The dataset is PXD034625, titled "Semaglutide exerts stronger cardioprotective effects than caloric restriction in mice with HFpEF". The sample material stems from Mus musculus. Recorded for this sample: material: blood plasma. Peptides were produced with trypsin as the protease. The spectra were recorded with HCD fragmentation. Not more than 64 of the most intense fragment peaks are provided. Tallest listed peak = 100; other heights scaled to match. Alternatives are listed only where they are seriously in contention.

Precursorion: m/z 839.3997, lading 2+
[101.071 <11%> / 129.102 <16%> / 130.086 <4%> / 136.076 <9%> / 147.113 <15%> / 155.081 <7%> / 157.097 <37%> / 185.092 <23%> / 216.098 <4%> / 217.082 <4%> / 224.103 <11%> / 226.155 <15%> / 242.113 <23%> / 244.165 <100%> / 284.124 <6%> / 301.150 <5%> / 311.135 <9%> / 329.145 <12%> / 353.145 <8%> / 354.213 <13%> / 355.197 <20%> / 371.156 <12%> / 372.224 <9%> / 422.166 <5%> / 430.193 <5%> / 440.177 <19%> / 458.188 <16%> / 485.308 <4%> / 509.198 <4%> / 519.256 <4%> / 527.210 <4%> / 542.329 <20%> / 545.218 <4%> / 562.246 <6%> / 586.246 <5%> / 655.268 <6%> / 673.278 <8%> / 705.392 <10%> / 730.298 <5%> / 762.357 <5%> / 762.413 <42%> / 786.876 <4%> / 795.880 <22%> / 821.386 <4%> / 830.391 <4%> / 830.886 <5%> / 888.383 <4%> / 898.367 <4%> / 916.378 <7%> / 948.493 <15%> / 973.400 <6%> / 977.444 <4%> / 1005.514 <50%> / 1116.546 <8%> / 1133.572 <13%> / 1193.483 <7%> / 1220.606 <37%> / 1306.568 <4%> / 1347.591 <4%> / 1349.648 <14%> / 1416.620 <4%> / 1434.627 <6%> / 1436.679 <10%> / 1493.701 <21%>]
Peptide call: SPGSESQGWGYGLQPK, 99%
Formula: C74H108N20O25; Calculated mass: 1676.7794 Da; Precursor mass error: +3.2 ppm; Cleavages seen: 15 of 15; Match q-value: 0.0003; Protein: DNA segment, Chr 17, human D6S56E 5 (D17H6S56E-5, A0ABJ3HKP8); Residues: 200-215; Protein's organism: Mus musculus
Fragment assignments: 244.165 -> y2, 1005.514 -> y9, 762.413 -> y7, 1220.606 -> y11, 157.097 -> a2, 242.113 -> b3, 185.092 -> b2, 795.880 -> y15^2, 1493.701 -> y14, 542.329 -> y5, 355.197 -> y3-NH3, 440.177 -> b5-H2O, 458.188 -> b5, 129.102 -> y1-H2O, 226.155 -> y2-H2O, 948.493 -> y8, 147.113 -> y1, 1349.648 -> y12, 354.213 -> y3-H2O, 1133.572 -> y10, 371.156 -> int. PGSE, 329.145 -> b4, 224.103 -> b3-H2O, 101.071 -> immonium Q, 1436.679 -> y13, 705.392 -> y6, 311.135 -> b4-H2O, 372.224 -> y3, 136.076 -> immonium Y, 1116.546 -> y10-NH3, 673.278 -> b7, 155.081 -> int. PG, 1193.483 -> b12, 916.378 -> b9, 655.268 -> b7-H2O, 1434.627 -> b14, 973.400 -> b10, 301.150 -> a4, 830.886 -> precursor-NH3^2, 430.193 -> a5, 730.298 -> b8, 586.246 -> int. PGSESQ, 888.383 -> a9, 216.098 -> int. SQ, 527.210 -> b6-H2O, 545.218 -> b6, 485.308 -> y4, 830.391 -> precursor-H2O^2, 786.876 -> y15-H2O^2, 1306.568 -> b13, 217.082 -> int. SE, 1416.620 -> b14-H2O, 130.086 -> y1-NH3, 898.367 -> b9-H2O